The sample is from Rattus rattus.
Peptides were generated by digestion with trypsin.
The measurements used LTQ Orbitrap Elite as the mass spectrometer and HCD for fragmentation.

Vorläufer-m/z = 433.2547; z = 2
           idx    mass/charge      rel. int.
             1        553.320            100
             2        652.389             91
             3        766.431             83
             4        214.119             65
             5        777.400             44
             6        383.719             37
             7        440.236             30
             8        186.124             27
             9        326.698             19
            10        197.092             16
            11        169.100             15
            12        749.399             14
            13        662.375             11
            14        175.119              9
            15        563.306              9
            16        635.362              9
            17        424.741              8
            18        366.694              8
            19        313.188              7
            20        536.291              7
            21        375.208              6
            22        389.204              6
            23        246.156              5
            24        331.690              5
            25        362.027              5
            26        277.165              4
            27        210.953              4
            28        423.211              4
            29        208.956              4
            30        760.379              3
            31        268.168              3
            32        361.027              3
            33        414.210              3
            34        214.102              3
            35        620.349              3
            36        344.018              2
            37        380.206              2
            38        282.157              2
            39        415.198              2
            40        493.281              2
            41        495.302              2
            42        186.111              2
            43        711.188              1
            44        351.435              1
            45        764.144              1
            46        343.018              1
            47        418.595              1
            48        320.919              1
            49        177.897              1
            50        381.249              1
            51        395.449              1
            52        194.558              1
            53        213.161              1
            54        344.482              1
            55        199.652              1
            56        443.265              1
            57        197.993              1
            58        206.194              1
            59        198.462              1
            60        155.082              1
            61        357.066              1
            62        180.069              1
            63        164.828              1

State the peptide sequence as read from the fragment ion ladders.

From precursor m/z 433.2547 and charge 2+, the neutral mass comes to 864.495 Da.

y series, read from the C-terminus, starting from water plus a proton (19.018):
y1 175.119: +156.101 = R
y2 246.156: +71.037 = A
y3 440.236: +194.080 = H(+57.02)
y4 553.320: +113.084 = L/I
y5 652.389: +99.069 = V
y6 766.431: +114.042 = N
The last y ion falls 99.07 short of MH+, which corresponds to V

The b series is read from the N-terminus and starts from a proton (1.007):
b2 214.119: +213.112 = possibly G + R, or N + V (order not shown)
b3 313.188: +99.069 = V
b 620.349: +307.161 = a gap, not read here
The gap from the last b ion to the whole peptide (MH+, less water) is 227.14, which corresponds to possibly A + R, or L/I + N, or Q + V (order not shown)

The peptide VNVIH[Carbamidomethyl]AR is the match, with a theoretical mass of 864.493 Da. The ladders do not distinguish L from I.

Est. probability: 0.90
Peak annotations: 175.119 y1, 186.124 a2, 197.092 b2-NH3, 213.161 internal VI, 214.119 b2, 246.156 y2, 277.165 y4++, 313.188 b3, 326.698 y5++, 375.208 y6-NH3++, 383.719 y6++, 423.211 y3-NH3, 424.741 parent-NH3++, 440.236 y3, 536.291 y4-NH3, 553.320 y4, 620.349 b5, 635.362 y5-NH3, 652.389 y5, 749.399 y6-NH3, 766.431 y6